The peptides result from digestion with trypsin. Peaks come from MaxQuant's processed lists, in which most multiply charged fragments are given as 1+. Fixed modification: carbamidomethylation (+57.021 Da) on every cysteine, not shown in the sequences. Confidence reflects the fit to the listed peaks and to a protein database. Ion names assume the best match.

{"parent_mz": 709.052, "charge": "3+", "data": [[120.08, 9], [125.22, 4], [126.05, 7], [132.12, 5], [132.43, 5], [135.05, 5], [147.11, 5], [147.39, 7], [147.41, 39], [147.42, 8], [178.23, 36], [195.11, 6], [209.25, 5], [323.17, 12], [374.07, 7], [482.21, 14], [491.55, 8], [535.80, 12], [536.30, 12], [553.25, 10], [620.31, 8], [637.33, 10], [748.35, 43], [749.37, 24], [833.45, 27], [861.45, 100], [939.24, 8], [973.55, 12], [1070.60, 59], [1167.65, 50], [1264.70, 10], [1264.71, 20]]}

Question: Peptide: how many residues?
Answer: It contains 19 residues.

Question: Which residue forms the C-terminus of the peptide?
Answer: K, lysine.

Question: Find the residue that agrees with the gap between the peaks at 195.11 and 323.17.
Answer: Difference 128.06, in line with glutamine (Q) (residue mass 128.06).

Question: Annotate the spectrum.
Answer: 120.08 -> Imm-F, 147.11 -> y1, 195.11 -> b2, 323.17 -> b3, 535.80 -> y9^2, 620.31 -> b6, 833.45 -> a8, 861.45 -> b8, 973.55 -> y8, 1070.60 -> y9, 1167.65 -> y10, 1264.71 -> y11

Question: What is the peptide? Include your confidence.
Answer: PPQPEAQIPPPPVLQNFQK 99%

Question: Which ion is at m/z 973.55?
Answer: The m/z 973.55 peak is y8, meaning the last 8 residues (PVLQNFQK), charge 1+.

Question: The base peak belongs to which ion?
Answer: m/z 861.45 is b8: the first 8 residues (PPQPEAQI), charge 1+.